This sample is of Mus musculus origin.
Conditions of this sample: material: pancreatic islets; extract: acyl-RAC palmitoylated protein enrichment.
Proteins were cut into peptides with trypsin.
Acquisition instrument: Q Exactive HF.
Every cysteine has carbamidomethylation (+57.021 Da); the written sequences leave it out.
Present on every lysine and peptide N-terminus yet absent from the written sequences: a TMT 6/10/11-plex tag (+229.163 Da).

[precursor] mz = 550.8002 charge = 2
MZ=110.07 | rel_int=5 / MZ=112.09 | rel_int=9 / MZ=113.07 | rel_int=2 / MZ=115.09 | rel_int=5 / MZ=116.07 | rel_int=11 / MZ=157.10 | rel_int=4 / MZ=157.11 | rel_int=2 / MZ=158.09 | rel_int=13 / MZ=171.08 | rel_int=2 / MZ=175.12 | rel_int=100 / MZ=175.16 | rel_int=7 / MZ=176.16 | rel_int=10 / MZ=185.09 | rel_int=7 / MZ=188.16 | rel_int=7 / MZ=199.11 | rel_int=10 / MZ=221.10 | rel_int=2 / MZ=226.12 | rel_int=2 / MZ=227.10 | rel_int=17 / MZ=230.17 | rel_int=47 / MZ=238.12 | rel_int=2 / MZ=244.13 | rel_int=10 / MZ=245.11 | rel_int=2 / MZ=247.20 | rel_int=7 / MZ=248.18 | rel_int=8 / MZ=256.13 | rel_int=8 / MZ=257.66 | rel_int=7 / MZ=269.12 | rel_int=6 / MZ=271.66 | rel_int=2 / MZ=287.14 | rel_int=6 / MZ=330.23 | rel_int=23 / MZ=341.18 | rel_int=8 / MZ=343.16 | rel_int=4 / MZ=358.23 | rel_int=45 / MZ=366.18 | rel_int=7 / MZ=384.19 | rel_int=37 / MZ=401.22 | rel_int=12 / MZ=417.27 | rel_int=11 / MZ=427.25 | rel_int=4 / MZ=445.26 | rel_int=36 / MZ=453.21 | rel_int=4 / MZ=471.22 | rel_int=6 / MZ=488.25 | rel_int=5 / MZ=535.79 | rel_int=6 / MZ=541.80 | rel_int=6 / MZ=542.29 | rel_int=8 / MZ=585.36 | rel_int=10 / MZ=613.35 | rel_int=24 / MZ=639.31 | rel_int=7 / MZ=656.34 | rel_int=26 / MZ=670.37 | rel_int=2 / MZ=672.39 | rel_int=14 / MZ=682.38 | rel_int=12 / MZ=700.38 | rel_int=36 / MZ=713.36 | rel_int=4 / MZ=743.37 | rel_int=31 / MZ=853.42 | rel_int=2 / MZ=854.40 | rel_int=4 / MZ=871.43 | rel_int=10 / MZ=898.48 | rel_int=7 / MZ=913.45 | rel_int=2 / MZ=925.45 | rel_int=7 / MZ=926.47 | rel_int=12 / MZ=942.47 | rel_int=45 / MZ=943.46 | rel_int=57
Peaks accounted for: 175.12: y1 | 401.22: y3 | 488.25: y4 | 656.34: y6 | 743.37: y7 | 358.23: b1 | 445.26: b2 | 613.35: b4 | 700.38: b5 | 157.11: y1-H2O | 158.09: y1-NH3 | 287.14: y2-NH3 | 384.19: y3-NH3 | 471.22: y4-NH3 | 639.31: y6-NH3 | 427.25: b2-H2O | 682.38: b5-H2O | 330.23: a1 | 417.27: a2 | 585.36: a4 | 672.39: a5 | 541.80: precursor-H2O++ | 542.29: precursor-NH3++ | 157.10: internal SP-CO | 185.09: internal SP | 199.11: internal PE-CO | 227.10: internal PE | 238.12: internal SPA-H2O | 256.13: internal SPA | 343.16: internal SPAS | 112.09: immonium R-NH3 | 230.17: tag ion
Best hit: QSPASPER [98%]
Elemental formula: C43[13C]4H78N13[15N]O16; Theoretical neutral mass: 1099.5825 Da; Explained intensity: 68%; Cleavages seen: 5 of 7; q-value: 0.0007; Source protein: Keratin, type I cytoskeletal 13 (Krt13, P08730); Position in protein: 135-142